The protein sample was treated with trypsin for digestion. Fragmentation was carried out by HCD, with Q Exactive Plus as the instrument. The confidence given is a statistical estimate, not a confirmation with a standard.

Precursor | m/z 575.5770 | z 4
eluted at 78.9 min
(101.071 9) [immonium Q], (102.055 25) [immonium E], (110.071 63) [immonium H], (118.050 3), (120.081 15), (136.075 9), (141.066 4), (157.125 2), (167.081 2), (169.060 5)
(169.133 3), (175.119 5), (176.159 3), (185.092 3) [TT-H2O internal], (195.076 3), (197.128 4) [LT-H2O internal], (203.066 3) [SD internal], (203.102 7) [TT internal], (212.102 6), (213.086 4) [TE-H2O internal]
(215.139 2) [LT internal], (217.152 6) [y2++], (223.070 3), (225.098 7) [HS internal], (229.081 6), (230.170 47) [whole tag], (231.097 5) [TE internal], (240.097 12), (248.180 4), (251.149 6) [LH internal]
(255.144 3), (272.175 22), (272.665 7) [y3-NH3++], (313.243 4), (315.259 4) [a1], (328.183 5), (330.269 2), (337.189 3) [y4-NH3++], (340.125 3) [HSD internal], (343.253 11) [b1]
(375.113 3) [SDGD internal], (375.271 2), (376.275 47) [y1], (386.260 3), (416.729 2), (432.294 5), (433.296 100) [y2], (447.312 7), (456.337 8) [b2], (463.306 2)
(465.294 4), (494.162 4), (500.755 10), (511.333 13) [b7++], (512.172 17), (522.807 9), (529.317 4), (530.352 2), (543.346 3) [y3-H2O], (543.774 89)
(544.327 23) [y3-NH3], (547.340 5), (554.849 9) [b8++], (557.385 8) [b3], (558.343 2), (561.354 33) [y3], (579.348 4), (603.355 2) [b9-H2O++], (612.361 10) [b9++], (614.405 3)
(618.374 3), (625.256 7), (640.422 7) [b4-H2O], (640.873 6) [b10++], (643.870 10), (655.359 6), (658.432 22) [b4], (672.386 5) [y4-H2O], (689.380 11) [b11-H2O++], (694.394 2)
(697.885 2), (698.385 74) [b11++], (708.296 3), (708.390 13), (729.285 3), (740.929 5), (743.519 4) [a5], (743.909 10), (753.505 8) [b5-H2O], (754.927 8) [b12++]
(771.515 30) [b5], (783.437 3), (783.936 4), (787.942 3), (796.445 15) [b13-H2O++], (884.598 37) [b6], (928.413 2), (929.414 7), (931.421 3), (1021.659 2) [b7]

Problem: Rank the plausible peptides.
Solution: (tmt)-LLTTILHSDGDLTEQGK(tmt)
Conf.: 99%
Competing matches: nothing close

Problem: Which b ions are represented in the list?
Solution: b1, b2, b3, b4, b5, b6, b7, b8, b9, b10, b11 and b12.

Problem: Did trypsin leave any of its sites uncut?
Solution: There are none.